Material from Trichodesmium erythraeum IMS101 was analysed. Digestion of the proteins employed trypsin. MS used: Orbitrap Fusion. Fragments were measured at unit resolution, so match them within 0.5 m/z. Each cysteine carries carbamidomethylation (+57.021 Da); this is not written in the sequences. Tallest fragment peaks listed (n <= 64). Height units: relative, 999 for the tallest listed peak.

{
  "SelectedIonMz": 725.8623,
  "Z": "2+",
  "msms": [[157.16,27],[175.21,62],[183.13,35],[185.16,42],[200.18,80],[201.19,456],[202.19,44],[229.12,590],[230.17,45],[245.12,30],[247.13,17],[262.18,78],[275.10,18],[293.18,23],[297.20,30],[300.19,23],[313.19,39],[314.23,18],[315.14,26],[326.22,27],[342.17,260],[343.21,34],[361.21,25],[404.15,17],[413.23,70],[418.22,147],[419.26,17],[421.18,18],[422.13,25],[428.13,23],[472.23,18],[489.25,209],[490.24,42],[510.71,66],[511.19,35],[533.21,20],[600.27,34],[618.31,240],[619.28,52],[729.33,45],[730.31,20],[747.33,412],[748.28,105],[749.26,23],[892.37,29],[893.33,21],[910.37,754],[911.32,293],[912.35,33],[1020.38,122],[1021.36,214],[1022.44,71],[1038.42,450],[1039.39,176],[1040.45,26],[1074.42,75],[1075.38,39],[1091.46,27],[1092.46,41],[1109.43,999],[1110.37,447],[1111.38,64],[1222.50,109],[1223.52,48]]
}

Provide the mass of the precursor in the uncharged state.
Computed: 1449.710 Da. Method: (m/z − 1.00728) × 2.

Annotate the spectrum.
y1	175.21
y2	262.18
y3	361.21
y4	418.22
y5	489.25
y6	618.31
y7	747.33
y8	910.37
y9	1038.42
y10	1109.43
y11	1222.50
b2	229.12
b3	342.17
b4	413.23
y1-H2O	157.16
y2-NH3	245.12
y5-NH3	472.23
y6-H2O	600.27
y7-H2O	729.33
y8-H2O	892.37
y9-H2O	1020.38
y9-NH3	1021.36
y10-H2O	1091.46
y10-NH3	1092.46
a2	201.19
y4 13C	419.26
y5 13C	490.24
y6 13C	619.28
y7 13C	748.28
y8 13C	911.32
y9-NH3 13C	1022.44
y9 13C	1039.39
y10 13C	1110.37
y11 13C	1223.52

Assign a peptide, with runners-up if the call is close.
DLIAQYEEAGVSR
Confidence in the match: 99%

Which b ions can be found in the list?
b2, b3 and b4.

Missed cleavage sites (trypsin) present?
Missed cleavages: none.